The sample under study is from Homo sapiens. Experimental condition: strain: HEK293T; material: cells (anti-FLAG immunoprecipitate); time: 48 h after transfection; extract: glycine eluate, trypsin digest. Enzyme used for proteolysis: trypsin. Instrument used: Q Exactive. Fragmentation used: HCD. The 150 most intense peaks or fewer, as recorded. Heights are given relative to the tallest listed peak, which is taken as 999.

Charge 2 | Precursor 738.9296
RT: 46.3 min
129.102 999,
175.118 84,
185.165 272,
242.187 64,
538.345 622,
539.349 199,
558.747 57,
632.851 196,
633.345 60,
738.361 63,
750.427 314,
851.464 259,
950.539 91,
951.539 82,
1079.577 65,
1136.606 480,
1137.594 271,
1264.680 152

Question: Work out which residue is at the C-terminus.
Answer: Arginine (R)

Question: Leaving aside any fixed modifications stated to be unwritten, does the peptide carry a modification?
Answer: Negative.

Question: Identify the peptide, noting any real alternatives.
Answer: VLKGEVTPDHLIR (0.99)

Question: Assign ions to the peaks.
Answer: 175.118 (y1+) | 185.165 (a2+) | 242.187 (LK internal) | 538.345 (y4+) | 539.349 (y4+ isotope) | 632.851 (y11++) | 750.427 (y6+) | 851.464 (y7+) | 950.539 (y8+) | 951.539 (y8+ isotope) | 1079.577 (y9+) | 1136.606 (y10+) | 1264.680 (y11+)

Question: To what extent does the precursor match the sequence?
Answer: The calculated m/z is 738.9303, so the error is -0.9 ppm.